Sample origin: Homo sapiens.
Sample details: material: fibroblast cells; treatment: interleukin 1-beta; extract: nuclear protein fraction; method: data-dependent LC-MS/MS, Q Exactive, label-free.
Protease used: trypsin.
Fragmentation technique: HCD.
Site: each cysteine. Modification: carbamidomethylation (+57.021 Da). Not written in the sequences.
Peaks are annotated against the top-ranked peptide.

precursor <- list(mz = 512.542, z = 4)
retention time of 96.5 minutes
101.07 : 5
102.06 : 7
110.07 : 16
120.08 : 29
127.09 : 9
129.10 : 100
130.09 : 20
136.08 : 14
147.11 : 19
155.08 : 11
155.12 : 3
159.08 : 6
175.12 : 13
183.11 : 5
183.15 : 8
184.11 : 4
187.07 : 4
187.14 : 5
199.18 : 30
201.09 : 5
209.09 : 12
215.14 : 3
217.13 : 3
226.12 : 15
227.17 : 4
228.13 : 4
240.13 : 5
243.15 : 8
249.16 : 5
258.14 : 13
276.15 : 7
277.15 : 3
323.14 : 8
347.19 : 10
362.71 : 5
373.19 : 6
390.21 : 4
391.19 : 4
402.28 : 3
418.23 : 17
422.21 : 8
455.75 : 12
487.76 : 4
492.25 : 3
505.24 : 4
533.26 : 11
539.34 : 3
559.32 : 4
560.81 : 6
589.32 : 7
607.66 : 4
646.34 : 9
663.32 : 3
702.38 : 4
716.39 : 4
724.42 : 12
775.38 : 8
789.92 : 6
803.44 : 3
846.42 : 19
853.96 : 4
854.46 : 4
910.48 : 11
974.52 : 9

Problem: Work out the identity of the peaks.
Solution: y1 (147.11), y2 (276.15), y3 (347.19), y4 (418.23), y5 (533.26), y6 (646.34), y7 (775.38), y8 (846.42), y9 (974.52), y9++ (487.76), y13++ (716.39), y14++ (789.92), y15++ (853.96), y16+++ (607.66), b2 (227.17), y1-H2O (129.10), y1-NH3 (130.09), y2-H2O (258.14), a2 (199.18), internal NKF (390.21), internal KFD (391.19), internal NKFD (505.24), Imm-E (102.06), Imm-F (120.08), y15++ isotope (854.46)

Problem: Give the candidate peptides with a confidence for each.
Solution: LLNKFDKTIKAELDAAEK
Assignment confidence: 99%
Competing matches: none close

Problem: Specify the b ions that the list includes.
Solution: b2.

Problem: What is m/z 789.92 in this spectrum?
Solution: m/z 789.92 is due to y14++, that is, the last 14 residues (FDKTIKAELDAAEK), charge 2+.

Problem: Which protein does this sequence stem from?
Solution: Aspartyl/asparaginyl beta-hydroxylase (ASPH, Q12797), residues 333 to 350.